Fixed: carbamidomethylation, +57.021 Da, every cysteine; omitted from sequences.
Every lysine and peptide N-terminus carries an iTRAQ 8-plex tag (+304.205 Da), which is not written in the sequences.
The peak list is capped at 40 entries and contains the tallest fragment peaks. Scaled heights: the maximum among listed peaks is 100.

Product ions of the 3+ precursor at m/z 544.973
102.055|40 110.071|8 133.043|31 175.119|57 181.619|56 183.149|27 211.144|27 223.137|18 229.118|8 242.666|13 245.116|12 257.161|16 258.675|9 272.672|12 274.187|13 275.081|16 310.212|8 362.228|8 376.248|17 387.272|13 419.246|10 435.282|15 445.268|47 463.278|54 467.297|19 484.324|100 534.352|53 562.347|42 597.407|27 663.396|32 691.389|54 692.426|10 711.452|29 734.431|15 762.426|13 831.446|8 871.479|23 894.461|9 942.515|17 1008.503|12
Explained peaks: no ion series assigned
Best match: unknown

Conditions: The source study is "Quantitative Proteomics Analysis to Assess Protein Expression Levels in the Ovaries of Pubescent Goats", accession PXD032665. Taxonomy: Capra hircus. Recorded for this sample: strain: Anhui white goat; material: ovary; itraq mix: prepubertal and pubertal ovaries. Digestion of the proteins employed trypsin. The instrument in this experiment was Q Exactive HF.